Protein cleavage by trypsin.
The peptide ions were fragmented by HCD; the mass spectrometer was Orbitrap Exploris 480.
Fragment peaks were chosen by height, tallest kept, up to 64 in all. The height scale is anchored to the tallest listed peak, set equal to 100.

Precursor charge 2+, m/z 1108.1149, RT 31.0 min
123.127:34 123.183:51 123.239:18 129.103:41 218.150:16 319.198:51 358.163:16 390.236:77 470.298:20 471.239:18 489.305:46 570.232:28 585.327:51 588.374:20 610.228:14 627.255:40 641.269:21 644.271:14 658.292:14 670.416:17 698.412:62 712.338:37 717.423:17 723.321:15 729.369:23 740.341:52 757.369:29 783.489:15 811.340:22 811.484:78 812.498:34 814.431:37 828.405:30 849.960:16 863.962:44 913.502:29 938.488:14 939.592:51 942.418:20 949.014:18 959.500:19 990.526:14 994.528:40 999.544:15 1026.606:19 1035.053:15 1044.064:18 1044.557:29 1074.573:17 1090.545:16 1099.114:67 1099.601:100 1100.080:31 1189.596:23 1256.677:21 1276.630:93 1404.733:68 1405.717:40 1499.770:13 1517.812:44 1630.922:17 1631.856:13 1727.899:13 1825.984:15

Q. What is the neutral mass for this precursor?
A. 2214.215 Da, where the mass equals 2 times (m/z − 1.00728).

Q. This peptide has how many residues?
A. Residue count: 20.

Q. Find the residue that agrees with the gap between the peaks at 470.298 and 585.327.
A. Subtraction gives 115.029, which matches the residue mass of aspartate (D) (115.027).

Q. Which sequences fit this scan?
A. KVLEDILKSDDEIEVVATAK (secure, 99%)

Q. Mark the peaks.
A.
y1-18: 129.103
y2: 218.150
y3: 319.198
internal-LED: 358.163
y4: 390.236
b4: 470.298
y5: 489.305
b5: 585.327
y6: 588.374
a6: 670.416
b6: 698.412
y7: 717.423
y8-18: 812.498
b14^2+: 814.431
b15^2+: 863.962
b16^2+: 913.502
b8: 939.592
b17^2+: 949.014
b18-18^2+: 990.526
y18^2+: 994.528
b18^2+: 999.544
b19^2+: 1035.053
y19^2+: 1044.064
y19^2+ iso1: 1044.557
y10: 1074.573
p-18^2+: 1099.114
p-17^2+: 1099.601
y11: 1189.596
b11: 1256.677
y12: 1276.630
y13: 1404.733
y14: 1517.812
y16-18: 1727.899
b16: 1825.984

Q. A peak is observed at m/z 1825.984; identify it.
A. Ion: b16. m/z: 1825.984. Corresponds to the first 16 residues (KVLEDILKSDDEIEVV), charge 1+.

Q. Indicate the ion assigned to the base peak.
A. The signal at m/z 1099.601 is annotated p-17^2+: the whole peptide after loss of ammonia.